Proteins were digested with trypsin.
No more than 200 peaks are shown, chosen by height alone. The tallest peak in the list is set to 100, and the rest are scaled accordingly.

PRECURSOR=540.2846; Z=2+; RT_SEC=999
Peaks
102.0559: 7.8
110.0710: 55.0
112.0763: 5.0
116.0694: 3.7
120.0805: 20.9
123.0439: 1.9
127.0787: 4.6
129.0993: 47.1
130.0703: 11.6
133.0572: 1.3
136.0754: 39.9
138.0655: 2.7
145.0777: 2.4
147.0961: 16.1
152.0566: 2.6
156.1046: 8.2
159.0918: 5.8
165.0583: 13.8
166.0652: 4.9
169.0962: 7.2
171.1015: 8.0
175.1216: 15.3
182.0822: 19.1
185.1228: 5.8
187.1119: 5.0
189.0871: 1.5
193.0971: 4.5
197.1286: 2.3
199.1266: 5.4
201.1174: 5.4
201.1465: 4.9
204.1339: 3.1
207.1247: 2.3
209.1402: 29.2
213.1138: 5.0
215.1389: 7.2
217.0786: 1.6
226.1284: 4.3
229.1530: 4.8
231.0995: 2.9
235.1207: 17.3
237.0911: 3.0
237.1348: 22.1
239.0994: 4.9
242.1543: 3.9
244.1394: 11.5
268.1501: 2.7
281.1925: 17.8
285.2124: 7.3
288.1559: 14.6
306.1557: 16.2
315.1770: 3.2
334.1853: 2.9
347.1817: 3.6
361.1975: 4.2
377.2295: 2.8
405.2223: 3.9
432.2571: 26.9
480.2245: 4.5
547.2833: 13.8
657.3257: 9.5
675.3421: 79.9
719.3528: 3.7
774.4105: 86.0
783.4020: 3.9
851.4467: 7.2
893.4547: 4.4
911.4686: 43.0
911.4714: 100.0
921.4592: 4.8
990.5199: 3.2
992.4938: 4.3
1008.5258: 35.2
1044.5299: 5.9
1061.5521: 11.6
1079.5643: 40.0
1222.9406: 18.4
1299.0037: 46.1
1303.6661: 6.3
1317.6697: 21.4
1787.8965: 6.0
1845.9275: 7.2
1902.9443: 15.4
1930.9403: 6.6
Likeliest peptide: APHVQDGSIR
Match confidence: confident
Other candidates: n/a
Formula: C45H74N16O15
Precursor error: +2.5 ppm
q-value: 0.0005
Measured neutral mass: 1078.555 Da
Termini: one end was not made by the enzyme
Residues the ladder does not order: G7-I9
Matched peaks: 774.4105 y7, 675.3421 y6, 110.0710 Imm-H, 911.4686 y8, 1079.5643 precursor, 1008.5258 y9, 432.2571 y4, 306.1557 b3, 175.1216 y1, 547.2833 y5, 657.3257 y6-H2O, 169.0962 b2, 893.4547 y8-H2O, 405.2223 b4, 990.5199 y9-H2O, 334.1853 int. PHV, 377.2295 a4